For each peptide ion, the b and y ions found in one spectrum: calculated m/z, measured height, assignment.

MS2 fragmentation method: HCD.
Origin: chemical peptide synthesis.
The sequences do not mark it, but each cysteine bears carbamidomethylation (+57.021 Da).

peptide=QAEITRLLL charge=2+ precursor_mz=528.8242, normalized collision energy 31
132.10  310 "y1"
200.10  130 "b2"
245.19  150 "y2"
329.15  130 "b3"
364.76  90 "y6++"
406.73  120 "b7++"
463.28  220 "b8++"
514.37  180 "y4"
615.42  969 "y5"
699.38  110 "b6"
728.50  719 "y6"
857.55  999 "y7"
928.58  330 "y8"

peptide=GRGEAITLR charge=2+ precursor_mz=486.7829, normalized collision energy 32
175.12  899 "y1"
214.13  160 "b2"
288.20  80 "y2"
389.25  180 "y3"
400.19  110 "b4"
471.23  160 "b5"
502.33  150 "y4"
573.37  350 "y5"
584.32  380 "b6"
685.36  350 "b7"
702.41  110 "y6"
759.44  999 "y7"
798.45  270 "b8"

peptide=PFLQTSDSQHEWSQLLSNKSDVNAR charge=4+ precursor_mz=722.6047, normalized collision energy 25
245.13  624 "b2"
358.21  250 "b3"
628.65  125 "y16+++"
635.79  250 "b11++"
661.33  375 "y6"
700.35  250 "y18+++"
716.38  375 "y13++"
767.70  250 "y20+++"
789.38  125 "b7"
801.38  624 "y21+++"
809.42  250 "y14++"
844.07  375 "y22+++"
873.94  250 "y15++"
876.41  250 "b8"
881.76  999 "y23+++"
892.92  125 "b15++"
930.79  250 "y24+++"
942.47  125 "y16++"

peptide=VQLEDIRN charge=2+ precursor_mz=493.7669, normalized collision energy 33
228.13  390 "b2"
289.16  70 "y2"
341.22  40 "b3"
402.25  619 "y3"
517.27  180 "y4"
646.32  270 "y5"
759.40  999 "y6"
887.46  90 "y7"

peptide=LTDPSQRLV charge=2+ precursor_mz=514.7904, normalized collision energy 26
118.09  10 "y1"
215.14  310 "b2"
301.68  10 "y5++"
330.17  150 "b3"
350.21  430 "y6++"
387.27  30 "y3"
399.71  20 "b7++"
407.72  260 "y7++"
456.25  50 "b8++"
458.25  50 "y8++"
602.36  100 "y5"
699.41  999 "y6"
798.41  20 "b7"
814.44  539 "y7"
915.49  140 "y8"

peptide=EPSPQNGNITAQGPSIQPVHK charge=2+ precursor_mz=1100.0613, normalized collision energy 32
147.11  40 "y1"
284.17  420 "y2"
383.24  70 "y3"
480.29  999 "y4"
539.25  30 "b5"
608.35  90 "y5"
653.29  30 "b6"
721.44  50 "y6"
808.47  40 "y7"
824.35  30 "b8"
905.52  270 "y8"
937.44  50 "b9"
943.50  340 "y18++"
962.54  809 "y9"
987.01  70 "y19++"
1035.54  50 "y20++"
1090.60  130 "y10"
1109.52  30 "b11"
1161.64  390 "y11"
1237.58  50 "b12"
1262.69  679 "y12"
1375.77  190 "y13"
1489.81  100 "y14"
1546.83  230 "y15"
1660.88  120 "y16"
1885.99  30 "y18"
1973.02  40 "y19"

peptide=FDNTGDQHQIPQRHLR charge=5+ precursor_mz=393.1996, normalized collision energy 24
175.12  70 "y1"
263.10  170 "b2"
269.50  70 "y6+++"
288.20  20 "y2"
291.19  10 "y4++"
355.21  40 "y5++"
377.15  110 "b3"
395.56  220 "y9+++"
403.74  999 "y6++"
425.26  10 "y3"
438.25  110 "y10+++"
460.28  150 "y7++"
476.59  480 "y11+++"
478.19  70 "b4"
495.60  739 "y12+++"
522.21  20 "b9++"
524.31  320 "y8++"
529.28  230 "y13+++"
592.84  270 "y9++"
656.87  30 "y10++"
742.90  30 "y12++"
915.36  10 "b8"

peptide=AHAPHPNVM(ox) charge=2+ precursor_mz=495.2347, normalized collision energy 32
166.05  210 "y1"
209.10  999 "b2"
265.12  220 "y2"
280.14  430 "b3"
306.16  140 "b6++"
363.18  280 "b7++"
377.19  40 "b4"
379.16  50 "y3"
412.71  90 "b8++"
459.72  130 "y8++"
476.22  559 "y4"
514.25  270 "b5"
613.28  110 "y5"
710.33  170 "y6"
725.35  80 "b7"
781.37  300 "y7"
824.42  40 "b8"

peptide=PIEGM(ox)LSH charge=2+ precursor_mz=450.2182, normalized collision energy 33
156.08  999 "y1"
211.14  270 "b2"
243.11  400 "y2"
340.19  70 "b3"
356.19  110 "y3"
397.21  40 "b4"
503.23  40 "y4"
544.24  40 "b5"
560.25  160 "y5"
657.33  10 "b6"
689.29  340 "y6"
744.36  10 "b7"
802.38  190 "y7"

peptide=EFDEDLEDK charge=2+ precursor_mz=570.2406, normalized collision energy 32
147.11  219 "y1"
262.14  739 "y2"
277.12  55 "b2"
391.18  383 "y3"
504.27  493 "y4"
505.72  14 "y8++"
619.29  794 "y5"
748.34  438 "y6"
863.36  999 "y7"
1010.43  82 "y8"

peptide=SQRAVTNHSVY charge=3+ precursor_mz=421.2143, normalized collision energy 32
182.08  999 "y1"
186.60  129 "b3++"
216.10  81 "b2"
222.12  97 "b4++"
281.15  32 "y2"
372.20  226 "b3"
443.24  370 "b4"
447.73  677 "b8++"
491.25  612 "b9++"
505.24  64 "y4"
523.77  32 "y9++"
540.78  32 "b10++"
542.30  210 "b5"
619.28  32 "y5"
643.35  81 "b6"
720.33  81 "y6"
757.40  822 "b7"
894.45  16 "b8"

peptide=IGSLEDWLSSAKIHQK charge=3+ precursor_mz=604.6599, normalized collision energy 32
147.11  130 "y1"
171.11  410 "b2"
258.14  340 "b3"
275.17  150 "y2"
406.24  30 "y7++"
412.23  330 "y3"
449.76  80 "y8++"
500.27  20 "b5"
506.30  60 "y9++"
525.31  140 "y4"
599.34  240 "y10++"
615.30  30 "b6"
653.41  110 "y5"
656.85  280 "y11++"
721.38  519 "y12++"
724.45  90 "y6"
769.40  30 "b14++"
777.92  180 "y13++"
801.38  80 "b7"
811.48  210 "y7"
821.43  370 "y14++"
833.43  20 "b15++"
849.94  999 "y15++"
898.51  599 "y8"
914.46  10 "b8"
1011.59  290 "y9"
1197.67  90 "y10"
1287.66  30 "b12"
1312.70  90 "y11"
1441.74  30 "y12"

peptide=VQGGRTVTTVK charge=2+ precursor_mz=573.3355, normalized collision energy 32
147.11  839 "y1"
228.13  330 "b2"
246.18  350 "y2"
300.17  20 "b6++"
347.23  130 "y3"
349.70  20 "b7++"
400.22  50 "b8++"
448.28  80 "y4"
450.75  80 "b9++"
459.77  60 "y9++"
498.28  50 "b5"
523.80  480 "y10++"
599.33  60 "b6"
648.39  30 "y6"
698.39  190 "b7"
799.44  260 "b8"
861.52  40 "y8"
900.49  999 "b9"
918.54  709 "y9"
999.56  629 "b10"
1046.60  140 "y10"

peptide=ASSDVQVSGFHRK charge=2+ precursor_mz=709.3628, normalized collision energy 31
147.11  60 "y1"
159.08  130 "b2"
303.21  90 "y2"
361.14  390 "b4"
440.27  130 "y3"
460.20  220 "b5"
479.76  120 "y8++"
529.30  260 "y9++"
586.81  110 "y10++"
587.34  90 "y4"
588.26  120 "b6"
630.33  230 "y11++"
636.31  50 "b12++"
644.36  340 "y5"
673.84  150 "y12++"
687.33  70 "b7"
731.39  999 "y6"
830.46  819 "y7"
958.52  829 "y8"
1057.59  130 "y9"
1115.51  20 "b11"
1172.62  80 "y10"
1259.65  60 "y11"